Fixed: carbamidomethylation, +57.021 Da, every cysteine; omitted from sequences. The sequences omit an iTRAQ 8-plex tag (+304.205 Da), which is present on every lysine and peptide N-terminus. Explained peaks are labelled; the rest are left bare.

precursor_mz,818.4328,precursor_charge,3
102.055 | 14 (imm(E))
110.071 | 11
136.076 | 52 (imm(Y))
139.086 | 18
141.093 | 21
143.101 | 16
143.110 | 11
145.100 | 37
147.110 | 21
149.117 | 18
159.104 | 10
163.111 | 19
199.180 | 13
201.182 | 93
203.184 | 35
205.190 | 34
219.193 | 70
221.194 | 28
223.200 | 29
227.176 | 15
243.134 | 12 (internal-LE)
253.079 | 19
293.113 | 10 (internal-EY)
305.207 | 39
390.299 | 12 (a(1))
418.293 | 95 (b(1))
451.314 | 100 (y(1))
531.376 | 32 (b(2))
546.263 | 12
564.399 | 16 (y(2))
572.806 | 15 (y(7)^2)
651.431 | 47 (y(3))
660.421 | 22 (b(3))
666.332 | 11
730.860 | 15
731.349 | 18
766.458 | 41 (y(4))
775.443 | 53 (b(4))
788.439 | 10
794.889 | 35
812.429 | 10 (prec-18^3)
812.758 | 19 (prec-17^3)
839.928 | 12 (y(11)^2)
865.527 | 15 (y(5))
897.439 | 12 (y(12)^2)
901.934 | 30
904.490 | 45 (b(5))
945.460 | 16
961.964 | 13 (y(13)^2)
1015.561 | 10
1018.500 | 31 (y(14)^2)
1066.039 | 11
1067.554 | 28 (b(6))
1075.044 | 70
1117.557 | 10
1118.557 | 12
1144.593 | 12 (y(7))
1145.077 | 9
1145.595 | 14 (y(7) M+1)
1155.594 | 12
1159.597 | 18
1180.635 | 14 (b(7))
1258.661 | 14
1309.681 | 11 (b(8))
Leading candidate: LLEDEYLEEQVDSIK plus a sodium ion in place of a proton (+21.982 Da), site not determined
Est. probability: 0.90

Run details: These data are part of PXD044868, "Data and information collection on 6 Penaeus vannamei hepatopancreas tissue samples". Species: Penaeus vannamei. Sample details: material: hepatopancreas; treatment: white spot syndrome virus infection; time: 12 h post infection. Digested with trypsin. MS instrument: Q Exactive HF.